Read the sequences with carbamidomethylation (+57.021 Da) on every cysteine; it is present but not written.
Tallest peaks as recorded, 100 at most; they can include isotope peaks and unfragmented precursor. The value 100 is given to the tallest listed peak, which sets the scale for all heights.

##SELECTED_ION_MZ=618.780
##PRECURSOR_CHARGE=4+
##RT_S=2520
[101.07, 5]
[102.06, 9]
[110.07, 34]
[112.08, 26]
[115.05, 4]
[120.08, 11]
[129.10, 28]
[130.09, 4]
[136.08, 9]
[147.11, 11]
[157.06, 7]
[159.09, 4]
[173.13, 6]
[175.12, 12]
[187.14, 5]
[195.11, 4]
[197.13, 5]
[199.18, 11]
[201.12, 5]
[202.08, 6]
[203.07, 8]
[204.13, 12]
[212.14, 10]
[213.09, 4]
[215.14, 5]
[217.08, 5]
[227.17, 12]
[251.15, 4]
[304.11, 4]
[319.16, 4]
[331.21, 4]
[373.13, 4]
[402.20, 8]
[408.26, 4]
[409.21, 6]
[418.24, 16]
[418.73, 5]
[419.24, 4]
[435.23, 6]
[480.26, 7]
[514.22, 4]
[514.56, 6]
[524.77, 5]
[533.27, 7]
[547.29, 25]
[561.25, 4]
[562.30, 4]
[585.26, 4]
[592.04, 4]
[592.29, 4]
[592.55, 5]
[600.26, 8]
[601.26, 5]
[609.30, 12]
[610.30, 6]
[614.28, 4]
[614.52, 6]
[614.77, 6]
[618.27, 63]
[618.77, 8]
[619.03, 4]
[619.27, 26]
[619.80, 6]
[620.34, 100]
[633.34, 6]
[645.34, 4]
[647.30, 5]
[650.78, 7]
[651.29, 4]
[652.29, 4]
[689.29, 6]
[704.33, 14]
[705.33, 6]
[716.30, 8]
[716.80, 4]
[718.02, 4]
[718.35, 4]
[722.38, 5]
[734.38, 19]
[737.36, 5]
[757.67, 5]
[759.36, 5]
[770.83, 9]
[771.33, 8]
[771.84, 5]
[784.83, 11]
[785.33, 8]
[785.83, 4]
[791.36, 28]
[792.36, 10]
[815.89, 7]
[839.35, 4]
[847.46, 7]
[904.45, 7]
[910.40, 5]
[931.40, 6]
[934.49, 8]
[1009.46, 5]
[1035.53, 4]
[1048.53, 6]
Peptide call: SNSERDLETHMMHLSGNDSGVR [high]
Modifications: none; Formula: C97H158N34O38S2; Calculated monoisotopic mass: 2471.0918 Da; Backbone bonds with an ion: 14 of 21; Neutral mass: 2471.091 Da
Fragment assignments: 102.06 is immonium E; 110.07 is immonium H; 175.12 is y1; 202.08 is b2; 331.21 is y3; 418.24 is y4; 419.24 is y4 iso1; 514.56 is y14^3; 533.27 is y5; 561.25 is b14^3; 585.26 is b10^2; 614.28 is parent-H2O^4; 614.52 is parent-NH3^4; 614.77 is parent-NH3^4 iso1; 647.30 is y6; 650.78 is b11^2; 652.29 is y12^2; 689.29 is b6; 704.33 is y7; 705.33 is y7 iso1; 716.30 is b12^2; 716.80 is b12^2 iso1; 757.67 is y20^3; 784.83 is b13^2; 785.33 is b13^2 iso1; 785.83 is b13^2 iso2; 791.36 is y8; 792.36 is y8 iso1; 904.45 is y9; 931.40 is b8

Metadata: The sample originates from Homo sapiens. Experimental condition: material: ejaculated spermatozoa. Cleavage enzyme: trypsin. Fragmentation type: HCD.